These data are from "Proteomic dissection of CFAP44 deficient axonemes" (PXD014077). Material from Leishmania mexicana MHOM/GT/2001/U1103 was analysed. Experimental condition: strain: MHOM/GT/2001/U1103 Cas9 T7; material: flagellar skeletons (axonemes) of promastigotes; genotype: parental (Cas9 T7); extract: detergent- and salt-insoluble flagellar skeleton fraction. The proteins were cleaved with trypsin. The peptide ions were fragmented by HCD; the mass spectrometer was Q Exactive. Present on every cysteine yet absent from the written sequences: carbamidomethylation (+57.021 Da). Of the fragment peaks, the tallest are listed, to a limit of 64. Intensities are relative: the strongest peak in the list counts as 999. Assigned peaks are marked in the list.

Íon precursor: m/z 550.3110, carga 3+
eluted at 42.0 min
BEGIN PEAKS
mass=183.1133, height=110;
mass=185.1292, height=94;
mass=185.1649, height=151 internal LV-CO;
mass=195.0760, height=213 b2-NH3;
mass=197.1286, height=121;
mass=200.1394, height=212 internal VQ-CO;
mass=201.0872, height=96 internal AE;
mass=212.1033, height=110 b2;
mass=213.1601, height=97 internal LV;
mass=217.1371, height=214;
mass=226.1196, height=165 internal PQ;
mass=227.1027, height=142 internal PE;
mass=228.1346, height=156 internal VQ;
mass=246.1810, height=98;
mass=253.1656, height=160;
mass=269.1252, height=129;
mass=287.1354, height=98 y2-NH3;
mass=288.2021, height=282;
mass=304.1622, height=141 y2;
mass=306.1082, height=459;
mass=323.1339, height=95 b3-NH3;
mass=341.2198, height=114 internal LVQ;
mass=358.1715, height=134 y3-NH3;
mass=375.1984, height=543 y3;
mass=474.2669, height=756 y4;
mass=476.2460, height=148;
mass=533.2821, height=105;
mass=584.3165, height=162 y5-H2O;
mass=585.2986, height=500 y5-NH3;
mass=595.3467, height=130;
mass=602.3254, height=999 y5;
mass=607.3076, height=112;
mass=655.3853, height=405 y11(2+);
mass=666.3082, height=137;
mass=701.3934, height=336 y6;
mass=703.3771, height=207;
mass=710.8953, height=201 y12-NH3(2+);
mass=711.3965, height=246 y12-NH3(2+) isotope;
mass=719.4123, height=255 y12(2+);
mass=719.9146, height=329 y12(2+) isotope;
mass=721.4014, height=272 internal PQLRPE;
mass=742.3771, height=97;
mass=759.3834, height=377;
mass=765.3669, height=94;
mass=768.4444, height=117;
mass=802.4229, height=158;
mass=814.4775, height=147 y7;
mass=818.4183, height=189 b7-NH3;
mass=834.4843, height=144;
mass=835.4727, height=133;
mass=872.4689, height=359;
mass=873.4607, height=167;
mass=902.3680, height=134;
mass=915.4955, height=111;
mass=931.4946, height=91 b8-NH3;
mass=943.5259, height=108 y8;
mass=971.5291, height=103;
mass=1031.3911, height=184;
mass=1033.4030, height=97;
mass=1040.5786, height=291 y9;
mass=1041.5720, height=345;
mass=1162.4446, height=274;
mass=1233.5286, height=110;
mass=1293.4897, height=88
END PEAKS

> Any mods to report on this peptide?
Nope.

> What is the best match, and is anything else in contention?
NPQLRPELVQVAER
Probability: 99%
Close rivals: -

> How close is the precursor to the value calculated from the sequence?
The expected m/z is 550.3092, making the error +3.3 ppm.

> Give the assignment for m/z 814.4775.
m/z: 814.4775 | Ion: y7 | Description: the last 7 residues (LVQVAER), charge 1+

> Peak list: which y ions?
y2, y3, y4, y5, y6, y7, y8, y9, y11 and y12.